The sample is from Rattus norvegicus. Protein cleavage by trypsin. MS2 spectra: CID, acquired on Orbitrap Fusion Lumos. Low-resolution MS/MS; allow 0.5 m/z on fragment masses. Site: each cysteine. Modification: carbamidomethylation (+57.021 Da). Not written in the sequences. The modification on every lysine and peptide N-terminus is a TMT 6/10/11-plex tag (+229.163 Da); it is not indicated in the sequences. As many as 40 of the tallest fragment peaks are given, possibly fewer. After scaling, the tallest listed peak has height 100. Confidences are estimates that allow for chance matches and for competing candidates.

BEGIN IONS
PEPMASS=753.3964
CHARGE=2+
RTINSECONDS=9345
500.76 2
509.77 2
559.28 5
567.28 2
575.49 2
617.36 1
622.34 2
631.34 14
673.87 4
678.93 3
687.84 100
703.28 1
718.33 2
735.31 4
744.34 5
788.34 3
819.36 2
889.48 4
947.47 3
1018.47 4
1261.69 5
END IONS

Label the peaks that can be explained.
559.28,b(3)
631.34,b(9)(2+)
744.34,p-H2O(2+)
788.34,b(5)
889.48,b(6)
947.47,y(8)
1018.47,b(7)
1261.69,b(9)

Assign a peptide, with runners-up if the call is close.
ETVQTTEDQIL - 99%

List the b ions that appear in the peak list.
b3, b5, b6, b7 and b9.

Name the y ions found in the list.
y8.

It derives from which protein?
Vinculin (Vcl, P85972), residues 60 to 70.

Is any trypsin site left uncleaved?
No, none.